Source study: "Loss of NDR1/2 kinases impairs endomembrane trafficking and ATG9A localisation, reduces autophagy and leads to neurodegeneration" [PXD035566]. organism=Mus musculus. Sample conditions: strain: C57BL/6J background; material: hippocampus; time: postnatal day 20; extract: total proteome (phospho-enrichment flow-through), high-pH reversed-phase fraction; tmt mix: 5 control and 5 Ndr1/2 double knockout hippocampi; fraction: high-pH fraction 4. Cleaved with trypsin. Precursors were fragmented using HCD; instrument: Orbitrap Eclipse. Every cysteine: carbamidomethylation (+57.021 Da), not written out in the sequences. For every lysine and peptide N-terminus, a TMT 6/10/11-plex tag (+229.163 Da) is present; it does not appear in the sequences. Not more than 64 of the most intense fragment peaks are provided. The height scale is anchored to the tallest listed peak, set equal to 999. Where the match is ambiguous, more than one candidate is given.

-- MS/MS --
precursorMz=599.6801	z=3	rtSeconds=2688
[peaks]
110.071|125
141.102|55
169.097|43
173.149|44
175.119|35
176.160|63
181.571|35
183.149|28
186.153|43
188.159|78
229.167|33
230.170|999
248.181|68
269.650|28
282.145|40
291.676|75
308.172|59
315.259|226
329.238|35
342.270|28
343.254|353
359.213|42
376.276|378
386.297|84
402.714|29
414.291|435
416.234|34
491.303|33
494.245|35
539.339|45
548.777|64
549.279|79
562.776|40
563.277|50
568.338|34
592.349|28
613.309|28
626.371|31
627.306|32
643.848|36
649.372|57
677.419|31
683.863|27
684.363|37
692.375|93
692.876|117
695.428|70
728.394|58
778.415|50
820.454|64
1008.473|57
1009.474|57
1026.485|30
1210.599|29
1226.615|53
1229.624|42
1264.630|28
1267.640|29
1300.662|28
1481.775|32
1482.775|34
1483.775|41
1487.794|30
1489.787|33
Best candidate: LAPPSPAREGTDK (very high)
Modifications: only the fixed ones; Calculated mass: 1796.0198 Da; Matched intensity: 60%; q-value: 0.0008; Species: Mus musculus; Order taken from the database: P4-S5, P6-R8
Fragment assignments: cleaved tag (230.17) | int PPS (282.15) | a1 (315.26) | b1 (343.25) | y1 (376.28) | a2 (386.30) | b2 (414.29) | y2 (491.30) | y3 (592.35) | y10^2 (643.85) | y4 (649.37) | b5-H2O (677.42) | y11-NH3^2 (683.86) | y11-NH3^2 isotope (684.36) | y11^2 (692.38) | y11^2 isotope (692.88) | b5 (695.43) | y5 (778.42)